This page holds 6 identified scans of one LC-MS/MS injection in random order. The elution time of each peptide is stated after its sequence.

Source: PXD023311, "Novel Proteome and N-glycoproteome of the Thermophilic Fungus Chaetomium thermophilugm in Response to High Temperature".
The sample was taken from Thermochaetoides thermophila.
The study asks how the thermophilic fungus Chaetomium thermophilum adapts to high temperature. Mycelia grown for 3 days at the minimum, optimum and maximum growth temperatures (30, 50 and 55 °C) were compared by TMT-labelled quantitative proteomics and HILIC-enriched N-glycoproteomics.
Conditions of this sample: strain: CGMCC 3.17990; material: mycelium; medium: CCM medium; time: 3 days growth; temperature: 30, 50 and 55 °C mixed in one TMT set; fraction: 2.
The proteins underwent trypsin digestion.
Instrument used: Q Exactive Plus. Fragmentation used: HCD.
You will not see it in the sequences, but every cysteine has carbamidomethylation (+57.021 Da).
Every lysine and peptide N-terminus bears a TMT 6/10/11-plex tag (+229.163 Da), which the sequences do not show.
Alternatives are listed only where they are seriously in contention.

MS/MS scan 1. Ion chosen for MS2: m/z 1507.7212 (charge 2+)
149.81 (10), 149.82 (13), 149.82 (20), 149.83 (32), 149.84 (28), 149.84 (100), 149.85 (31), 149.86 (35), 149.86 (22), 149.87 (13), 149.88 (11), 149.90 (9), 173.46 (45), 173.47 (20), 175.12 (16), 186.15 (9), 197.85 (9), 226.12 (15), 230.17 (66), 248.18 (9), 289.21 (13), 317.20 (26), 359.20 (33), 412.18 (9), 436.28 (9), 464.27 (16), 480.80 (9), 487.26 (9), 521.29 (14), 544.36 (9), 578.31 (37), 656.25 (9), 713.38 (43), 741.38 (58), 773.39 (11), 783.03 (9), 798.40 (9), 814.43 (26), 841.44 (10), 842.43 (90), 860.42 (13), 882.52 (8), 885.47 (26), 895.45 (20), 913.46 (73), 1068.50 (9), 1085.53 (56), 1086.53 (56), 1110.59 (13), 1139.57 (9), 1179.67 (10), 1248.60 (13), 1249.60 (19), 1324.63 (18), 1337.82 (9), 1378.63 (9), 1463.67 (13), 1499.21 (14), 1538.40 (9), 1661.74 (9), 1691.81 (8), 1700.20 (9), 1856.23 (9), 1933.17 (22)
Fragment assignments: 175.12 y1+ +R, 359.20 y3+ +PS, 487.26 y4+ +Q, 773.39 y7+ +GTQ, 860.42 y8+ +S, 1085.53 y10+ +PQ, 1248.60 y11+ +Y, 1463.67 y13+ +SQ, 317.20 b1+ +S, 464.27 b2+ +F, 521.29 b3+ +G, 578.31 b4+ +G, 741.38 b5+ +Y, 842.43 b6+ +T, 913.46 b7+ +A, 1324.63 b11+, 1068.50 y10-NH3+, 895.45 b7-H2O+, 289.21 a1+, 436.28 a2+, 713.38 a5+, 814.43 a6+, 885.47 a7+, 1499.21 prec-NH3++, 412.18 int PQAD, 230.17 whole tag, 1086.53 y10+ iso1, 1249.60 y11+ iso1
Top hit: SFGGYTAPQADNLSQYPQSGTQQPSR (secure, 99%)
RT: 25.6 min

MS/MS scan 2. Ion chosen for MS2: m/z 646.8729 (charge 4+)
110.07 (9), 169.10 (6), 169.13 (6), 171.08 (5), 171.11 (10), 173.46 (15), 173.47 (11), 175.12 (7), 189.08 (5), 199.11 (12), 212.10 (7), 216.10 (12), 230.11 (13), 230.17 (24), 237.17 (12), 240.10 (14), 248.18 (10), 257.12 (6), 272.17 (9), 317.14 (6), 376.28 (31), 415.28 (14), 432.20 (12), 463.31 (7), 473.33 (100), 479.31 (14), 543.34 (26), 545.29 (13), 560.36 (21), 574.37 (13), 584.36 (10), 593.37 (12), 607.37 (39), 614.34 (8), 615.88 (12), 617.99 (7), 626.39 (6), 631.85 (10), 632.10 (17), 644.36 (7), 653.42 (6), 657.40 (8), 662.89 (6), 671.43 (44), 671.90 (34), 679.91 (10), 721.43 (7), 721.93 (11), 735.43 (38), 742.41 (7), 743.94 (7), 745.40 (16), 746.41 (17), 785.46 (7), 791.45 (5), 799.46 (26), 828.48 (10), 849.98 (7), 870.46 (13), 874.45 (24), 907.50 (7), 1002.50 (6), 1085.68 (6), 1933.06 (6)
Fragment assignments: 376.28 y1+ +K, 473.33 y2+ +P, 237.17 y2++, 574.37 y3+ +T, 671.43 y4+ +P, 415.28 b3++ +KLE, 479.31 b4++ +Q, 1085.68 b5+ +Q, 543.34 b5++, 607.37 b6++ +Q, 735.43 b8++ +QQ, 799.46 b9++ +Q, 849.98 b10++ +T, 653.42 y4-H2O+, 662.89 b7-NH3++, 171.11 int TP-CO, 199.11 int TP, 212.10 int QT-H2O, 216.10 int TN, 230.11 int QT, 257.12 int QQ, 317.14 int TNT, 230.17 whole tag
Top hit: KLEQQQQQQTNTPTPK (secure, 99%)
RT: 16.0 min

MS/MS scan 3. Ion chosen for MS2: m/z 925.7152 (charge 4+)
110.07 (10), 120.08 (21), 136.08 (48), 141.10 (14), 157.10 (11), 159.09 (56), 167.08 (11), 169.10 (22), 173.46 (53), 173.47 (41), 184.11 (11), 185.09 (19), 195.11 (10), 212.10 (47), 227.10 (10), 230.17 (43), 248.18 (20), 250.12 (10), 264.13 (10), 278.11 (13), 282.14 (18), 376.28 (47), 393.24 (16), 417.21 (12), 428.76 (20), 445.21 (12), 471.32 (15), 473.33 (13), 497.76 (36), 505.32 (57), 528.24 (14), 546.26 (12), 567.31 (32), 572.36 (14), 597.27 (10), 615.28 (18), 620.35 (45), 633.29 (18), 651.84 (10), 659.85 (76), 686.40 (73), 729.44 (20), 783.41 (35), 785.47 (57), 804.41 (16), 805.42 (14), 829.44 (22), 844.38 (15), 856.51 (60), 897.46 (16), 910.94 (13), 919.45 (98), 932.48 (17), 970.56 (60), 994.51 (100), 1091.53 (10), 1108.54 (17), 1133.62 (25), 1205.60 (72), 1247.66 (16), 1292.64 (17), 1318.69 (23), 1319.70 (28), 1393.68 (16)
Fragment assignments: 376.28 y1+ +K, 505.32 y2+ +E, 620.35 y3+ +D, 783.41 y4+ +Y, 897.46 y5+ +N, 994.51 y6+ +P, 497.76 y6++, 1108.54 y7+ +N, 1205.60 y8+ +P, 1292.64 y9+ +S, 1393.68 y10+ +T, 919.45 y14++, 471.32 b3+ +GLA, 572.36 b4+ +T, 686.40 b5+ +N, 785.47 b6+ +V, 856.51 b7+ +A, 970.56 b8+ +N, 1133.62 b9+ +Y, 1247.66 b10+ +N, 1318.69 b11+ +A, 1091.53 y7-NH3+, 910.94 y14-NH3++, 157.10 int SP-CO, 167.08 int SP-H2O, 184.11 int PN-CO, 185.09 int SP, 195.11 int PP, 212.10 int PN, 250.12 int NY-CO, 264.13 int SPP-H2O, 278.11 int NY, 282.14 int SPP, 445.21 int PPSY, 546.26 int PPSYT, 633.29 int PPSYTS, 136.08 Y immonium, 159.09 W immonium, 230.17 whole tag, 1319.70 b11+ iso1
Top hit: GLATNVANYNAWSIASPPSYTSPNPNYDEK (secure, 99%)
RT: 31.9 min

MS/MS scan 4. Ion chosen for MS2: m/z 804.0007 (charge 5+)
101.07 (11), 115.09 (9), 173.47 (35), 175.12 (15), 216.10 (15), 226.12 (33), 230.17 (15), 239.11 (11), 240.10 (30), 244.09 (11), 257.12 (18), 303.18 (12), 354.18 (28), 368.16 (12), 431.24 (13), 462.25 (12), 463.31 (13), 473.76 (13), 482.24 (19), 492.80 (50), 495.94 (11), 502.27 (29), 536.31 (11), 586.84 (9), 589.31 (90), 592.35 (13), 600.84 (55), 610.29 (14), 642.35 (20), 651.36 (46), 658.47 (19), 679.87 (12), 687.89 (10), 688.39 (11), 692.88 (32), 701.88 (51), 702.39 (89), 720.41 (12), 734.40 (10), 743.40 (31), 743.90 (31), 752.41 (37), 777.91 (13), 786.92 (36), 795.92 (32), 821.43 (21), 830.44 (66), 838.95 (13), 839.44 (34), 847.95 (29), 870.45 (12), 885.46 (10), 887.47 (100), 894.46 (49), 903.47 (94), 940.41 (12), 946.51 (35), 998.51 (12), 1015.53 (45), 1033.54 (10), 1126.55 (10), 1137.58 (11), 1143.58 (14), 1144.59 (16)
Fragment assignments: 175.12 y1+ +R, 303.18 y2+ +Q, 431.24 y3+ +Q, 502.27 y4+ +A, 589.31 y5+ +S, 702.39 y6+ +L, 887.47 y8+ +GQ, 1015.53 y9+ +Q, 1143.58 y10+ +Q, 658.47 b2+ +AK, 492.80 b5++ +PND, 536.31 b6++ +S, 600.84 b7++ +E, 651.36 b8++ +T, 701.88 b9++ +T, 752.41 b10++ +T, 795.92 b11++ +S, 839.44 b12++ +S, 903.47 b13++ +Q, 870.45 y8-NH3+, 998.51 y9-NH3+, 1126.55 y10-NH3+, 642.35 b8-H2O++, 692.88 b9-H2O++, 743.40 b10-H2O++, 786.92 b11-H2O++, 894.46 b13-H2O++, 216.10 int SQ, 226.12 int QP, 244.09 int QD, 257.12 int QQ, 354.18 int QPQ, 482.24 int QPQQ, 610.29 int PQQQQ, 101.07 Q immonium, 230.17 whole tag, 743.90 b10-H2O++ iso1, 1144.59 y10+ iso1
Top hit: AKPNDSETTTSSQPQQQQSQDQQQGQLSAQQR (secure, 99%)
RT: 13.7 min

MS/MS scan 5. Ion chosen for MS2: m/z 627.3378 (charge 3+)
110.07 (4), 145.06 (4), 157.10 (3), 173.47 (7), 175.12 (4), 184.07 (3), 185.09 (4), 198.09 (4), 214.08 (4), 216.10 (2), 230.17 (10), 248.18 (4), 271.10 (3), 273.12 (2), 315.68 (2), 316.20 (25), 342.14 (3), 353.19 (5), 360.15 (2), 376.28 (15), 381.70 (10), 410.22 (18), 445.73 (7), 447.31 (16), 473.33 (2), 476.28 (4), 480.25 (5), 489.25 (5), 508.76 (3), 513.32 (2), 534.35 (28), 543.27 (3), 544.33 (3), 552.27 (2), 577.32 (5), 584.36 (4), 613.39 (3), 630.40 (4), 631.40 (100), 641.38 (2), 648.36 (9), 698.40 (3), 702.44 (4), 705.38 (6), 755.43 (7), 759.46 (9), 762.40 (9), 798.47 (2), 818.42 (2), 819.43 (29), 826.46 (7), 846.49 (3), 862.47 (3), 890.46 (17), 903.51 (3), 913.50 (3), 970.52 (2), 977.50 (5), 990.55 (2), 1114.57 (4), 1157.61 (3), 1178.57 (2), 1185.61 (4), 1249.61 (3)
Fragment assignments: 376.28 y1+ +K, 447.31 y2+ +A, 534.35 y3+ +S, 631.40 y4+ +P, 316.20 y4++, 702.44 y5+ +A, 759.46 y6+ +G, 846.49 y7+ +S, 903.51 y8+ +G, 990.55 y9+ +S, 476.28 b2+ +M[+15.9949]V, 577.32 b3+ +T, 648.36 b4+ +A, 705.38 b5+ +G, 762.40 b6+ +G, 819.43 b7+ +G, 890.46 b8+ +A, 977.50 b9+ +S, 1178.57 b12+ +GSG, 1249.61 b13+ +A, 613.39 y4-H2O+, 1157.61 y12-H2O+, 513.32 b3-CH4SO+, 584.36 b4-CH4SO+, 641.38 b5-CH4SO+, 698.40 b6-CH4SO+, 755.43 b7-CH4SO+, 826.46 b8-CH4SO+, 913.50 b9-CH4SO+, 970.52 b10-CH4SO+, 1114.57 b12-CH4SO+, 1185.61 b13-CH4SO+, 862.47 a8+, 145.06 int SG, 157.10 int PS-CO, 185.09 int PS, 198.09 int GAS-H2O, 216.10 int GAS, 273.12 int GGAS, 230.17 whole tag
Top hit: M[+15.9949]VTAGGGASGSGAPSAK (secure, 99%)
RT: 14.9 min

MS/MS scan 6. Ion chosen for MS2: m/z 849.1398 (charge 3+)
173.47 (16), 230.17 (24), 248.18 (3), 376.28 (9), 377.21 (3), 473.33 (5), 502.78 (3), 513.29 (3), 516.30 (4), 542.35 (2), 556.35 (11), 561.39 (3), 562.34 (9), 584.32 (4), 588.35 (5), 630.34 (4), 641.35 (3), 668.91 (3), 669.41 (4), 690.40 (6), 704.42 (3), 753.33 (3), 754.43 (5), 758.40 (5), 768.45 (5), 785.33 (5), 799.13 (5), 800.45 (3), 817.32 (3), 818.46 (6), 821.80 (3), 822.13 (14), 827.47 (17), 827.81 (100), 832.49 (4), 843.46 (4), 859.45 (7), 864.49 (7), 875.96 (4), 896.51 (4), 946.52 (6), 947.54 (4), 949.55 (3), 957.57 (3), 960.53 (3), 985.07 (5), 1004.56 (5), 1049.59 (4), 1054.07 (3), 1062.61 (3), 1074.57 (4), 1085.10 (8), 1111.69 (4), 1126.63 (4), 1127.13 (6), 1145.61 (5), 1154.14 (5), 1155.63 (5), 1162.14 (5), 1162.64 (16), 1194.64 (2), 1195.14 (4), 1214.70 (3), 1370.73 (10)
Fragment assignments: 376.28 y1+ +K, 562.34 y3+ +GE, 690.40 y4+ +Q, 818.46 y5+ +Q, 946.52 y6+ +Q, 1074.57 y7+ +Q, 1145.61 y8+ +A, 1370.73 y10+ +PQ, 949.55 y13++ +GIK, 985.07 y14++ +A, 1049.59 y15++ +E, 1085.10 y16++ +A, 377.21 b1+ +M[+15.9949], 588.35 b7++, 800.45 b11++, 513.29 b3-CH4SO+, 584.32 b4-CH4SO+, 641.35 b5-CH4SO+, 754.43 b6-CH4SO+, 1111.69 b7-CH4SO+, 827.81 prec-CH4SO+++, 843.46 prec-NH3+++, 230.17 whole tag
Top hit: M[+15.9949]AEAGIKPQAQQQQGEK (secure, 99%)
RT: 15.8 min